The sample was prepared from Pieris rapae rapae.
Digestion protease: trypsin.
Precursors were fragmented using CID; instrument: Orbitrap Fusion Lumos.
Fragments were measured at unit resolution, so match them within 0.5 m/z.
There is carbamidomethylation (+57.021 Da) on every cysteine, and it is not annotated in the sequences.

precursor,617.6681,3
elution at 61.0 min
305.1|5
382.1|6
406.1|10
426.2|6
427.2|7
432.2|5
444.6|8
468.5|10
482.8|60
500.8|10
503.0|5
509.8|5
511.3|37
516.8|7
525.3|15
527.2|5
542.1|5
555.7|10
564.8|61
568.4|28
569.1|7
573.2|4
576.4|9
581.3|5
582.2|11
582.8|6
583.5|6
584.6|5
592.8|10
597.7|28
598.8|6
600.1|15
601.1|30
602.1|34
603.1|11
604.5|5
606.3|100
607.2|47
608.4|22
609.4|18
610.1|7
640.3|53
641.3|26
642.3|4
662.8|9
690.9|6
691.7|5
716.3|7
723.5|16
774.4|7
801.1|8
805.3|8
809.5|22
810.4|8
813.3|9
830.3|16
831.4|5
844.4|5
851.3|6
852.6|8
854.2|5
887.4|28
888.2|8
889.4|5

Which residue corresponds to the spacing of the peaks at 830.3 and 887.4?
Subtraction gives 57.1, which matches the residue mass of glycine (G) (57.0).

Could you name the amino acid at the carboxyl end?
Lysine, symbol K.

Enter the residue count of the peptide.
Peptide length = 17 residues.

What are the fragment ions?
305.1 [y3 +ASK] | 406.1 [y4 +T] | 602.1 [y6 +PV] | 716.3 [y7 +N] | 830.3 [y8 +N] | 887.4 [y9 +G] | 444.6 [y9 2+] | 500.8 [y10 2+ +I] | 606.3 [y12 2+ +PN] | 662.8 [y13 2+ +L] | 527.2 [b4] | 640.3 [b5 +L] | 851.3 [b7 +PN] | 482.8 [b8 2+ +I] | 511.3 [b9 2+ +G] | 568.4 [b10 2+ +N] | 723.5 [b13 2+ +NPV] | 809.5 [b15 2+ +TA] | 813.3 [y8-NH3] | 603.1 [y6 13C] | 641.3 [b5 13C] | 831.4 [y8 13C]

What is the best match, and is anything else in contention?
RCPILPNIGNNPVTASK
How sure: 99%